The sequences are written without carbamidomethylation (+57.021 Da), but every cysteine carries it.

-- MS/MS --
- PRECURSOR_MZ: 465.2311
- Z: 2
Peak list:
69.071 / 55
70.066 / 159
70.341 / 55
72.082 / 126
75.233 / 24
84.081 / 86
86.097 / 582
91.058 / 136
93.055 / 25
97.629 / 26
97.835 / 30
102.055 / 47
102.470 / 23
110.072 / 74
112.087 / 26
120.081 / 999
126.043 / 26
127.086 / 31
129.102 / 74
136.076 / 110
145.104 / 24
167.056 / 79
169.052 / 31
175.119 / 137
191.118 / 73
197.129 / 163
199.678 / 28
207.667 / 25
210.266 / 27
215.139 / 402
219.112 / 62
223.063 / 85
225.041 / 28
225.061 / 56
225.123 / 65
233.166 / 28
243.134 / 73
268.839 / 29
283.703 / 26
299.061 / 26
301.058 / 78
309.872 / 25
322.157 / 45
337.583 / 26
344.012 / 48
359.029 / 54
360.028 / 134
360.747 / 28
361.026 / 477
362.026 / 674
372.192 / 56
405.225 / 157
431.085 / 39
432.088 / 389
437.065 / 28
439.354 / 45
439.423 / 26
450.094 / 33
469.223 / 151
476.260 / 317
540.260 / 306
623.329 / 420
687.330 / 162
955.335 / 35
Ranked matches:
1. ELFAFM[Oxidation]R - confident
Modifications: oxidation on M6 | Formula: C43H64N10O11S | Monoisotopic mass: 928.4477 Da | Precursor mass error: -0.0 ppm | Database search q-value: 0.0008 | Protein match: Phosphogluconate dehydratase (edd, P31961) | Location: 581-587 | Organism: Pseudomonas aeruginosa | Order not shown by the fragments: E1-L2
Assigned peaks: {"y1": 175.119, "y2": 322.157, "y3": 469.223, "y4": 540.260, "y5": 687.330, "b2": 243.134, "y3-CH4SO": 405.225, "y4-CH4SO": 476.260, "y5-CH4SO": 623.329, "b2-H2O": 225.123, "b3-H2O": 372.192, "a1": 102.055, "a2": 215.139, "imm L/I": 86.097, "imm R-NH3": 112.087, "imm F": 120.081}

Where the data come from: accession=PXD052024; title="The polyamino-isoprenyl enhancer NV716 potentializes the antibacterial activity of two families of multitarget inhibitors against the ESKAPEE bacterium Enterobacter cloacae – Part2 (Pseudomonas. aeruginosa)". The sample derives from Pseudomonas aeruginosa BWHPSA046. The sample: strain: PAO1; material: total cell lysate; extract: streptavidin enrichment of desthiobiotin-clicked proteins. Digestion enzyme: trypsin. For these measurements the instrument was Q Exactive Plus. Charge deconvolution was applied to those fragments whose charge was readable.